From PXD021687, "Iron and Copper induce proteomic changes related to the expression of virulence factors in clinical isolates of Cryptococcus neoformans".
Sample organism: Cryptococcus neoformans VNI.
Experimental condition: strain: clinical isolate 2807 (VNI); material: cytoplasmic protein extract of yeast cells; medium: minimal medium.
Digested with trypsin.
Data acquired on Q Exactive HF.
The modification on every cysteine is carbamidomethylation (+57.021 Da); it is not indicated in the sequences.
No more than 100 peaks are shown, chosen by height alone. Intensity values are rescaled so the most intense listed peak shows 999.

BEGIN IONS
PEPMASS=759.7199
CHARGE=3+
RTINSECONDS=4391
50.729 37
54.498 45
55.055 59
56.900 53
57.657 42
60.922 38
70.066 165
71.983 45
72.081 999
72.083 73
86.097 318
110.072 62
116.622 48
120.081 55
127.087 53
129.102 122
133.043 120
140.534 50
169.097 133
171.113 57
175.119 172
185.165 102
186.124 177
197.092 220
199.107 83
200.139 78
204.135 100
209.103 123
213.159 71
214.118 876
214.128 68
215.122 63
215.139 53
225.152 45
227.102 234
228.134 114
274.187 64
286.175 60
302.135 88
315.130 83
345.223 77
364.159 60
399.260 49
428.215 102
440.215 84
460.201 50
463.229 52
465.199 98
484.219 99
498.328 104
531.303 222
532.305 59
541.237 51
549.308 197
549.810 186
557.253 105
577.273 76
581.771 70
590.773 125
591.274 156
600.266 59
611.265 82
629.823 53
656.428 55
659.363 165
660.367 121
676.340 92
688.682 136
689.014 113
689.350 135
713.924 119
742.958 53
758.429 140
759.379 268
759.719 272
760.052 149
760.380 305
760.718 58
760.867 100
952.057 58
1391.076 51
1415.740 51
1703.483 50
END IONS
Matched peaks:
70.066 → P immonium
72.081 → V immonium
86.097 → L/I immonium
110.072 → H immonium
133.043 → C(cam) immonium
171.113 → int AV
175.119 → y1
185.165 → int IV-CO
186.124 → a2
197.092 → b2-NH3
199.107 → int PE-CO
200.139 → int VQ-CO
213.159 → int IV
214.118 → b2
215.122 → b2 isotope
227.102 → int PE
228.134 → int VQ
274.187 → y2
345.223 → y3
364.159 → int PEH
440.215 → b4
463.229 → int PEHV
531.303 → y4
532.305 → y4 isotope
549.308 → y9++
549.810 → y9++ isotope
577.273 → b5
581.771 → b10-H2O++
590.773 → b10++
591.274 → b10++ isotope
659.363 → y5
660.367 → y5 isotope
676.340 → b6
688.682 → y17+++
689.014 → y17+++ isotope
689.350 → y17+++ 2nd isotope
759.719 → precursor+++
760.052 → precursor+++ isotope
760.380 → precursor+++ 2nd isotope
760.718 → precursor+++ 3rd isotope
Candidate: VNPEHVTDKCPEIVQWAVR (prob. 99%)
Mods: only the fixed ones
Formula: C100H157N29O30S
Mass error: +0.3 ppm
Bonds covered: 10 of 18
Species: Cryptococcus neoformans
Observed mass: 2276.138 Da
Residues whose order the peaks leave open: V1-N2, P3-E4, T7-C10, P11-V14